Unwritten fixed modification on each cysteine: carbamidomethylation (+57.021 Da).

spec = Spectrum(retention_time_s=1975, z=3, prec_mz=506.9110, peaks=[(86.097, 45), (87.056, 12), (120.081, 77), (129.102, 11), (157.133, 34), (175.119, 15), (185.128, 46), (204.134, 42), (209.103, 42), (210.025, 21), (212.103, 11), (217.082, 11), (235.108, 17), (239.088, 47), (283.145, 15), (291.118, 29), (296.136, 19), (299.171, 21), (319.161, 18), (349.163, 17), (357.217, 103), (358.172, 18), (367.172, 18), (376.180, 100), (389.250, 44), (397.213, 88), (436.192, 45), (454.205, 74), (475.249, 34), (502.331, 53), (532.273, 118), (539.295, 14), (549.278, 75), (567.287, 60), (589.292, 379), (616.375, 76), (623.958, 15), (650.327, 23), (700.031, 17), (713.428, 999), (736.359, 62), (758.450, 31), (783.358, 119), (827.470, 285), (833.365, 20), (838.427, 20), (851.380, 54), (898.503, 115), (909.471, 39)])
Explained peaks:
  204.134 y2 +GK
  319.161 y3 +D
  376.180 y4 +G
  475.249 y5 +V
  532.273 y6 +G
  589.292 y7 +G
  736.359 y8 +F
  851.380 y9 +D
  209.103 b2 +AH
  296.136 b3 +S
  367.172 b4 +A
  454.205 b5 +S
  567.287 b6 +I
  783.358 b8 +TD
  129.102 y1-H2O
  358.172 y4-H2O
  833.365 y9-H2O
  349.163 b4-H2O
  436.192 b5-H2O
  549.278 b6-H2O
  650.327 b7-H2O
  539.295 a6
  217.082 TD internal
  86.097 imm(L/I)
  120.081 imm(F)
Top candidate: AHSASITDFGGVGDGK
Confidence: secure
Molecular formula: C64H99N19O24
Theoretical neutral mass: 1517.7110 Da
Precursor mass error: +0.1 ppm
Matched intensity: 41%

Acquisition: The proteins were cleaved with trypsin. The instrument in this experiment was Q Exactive.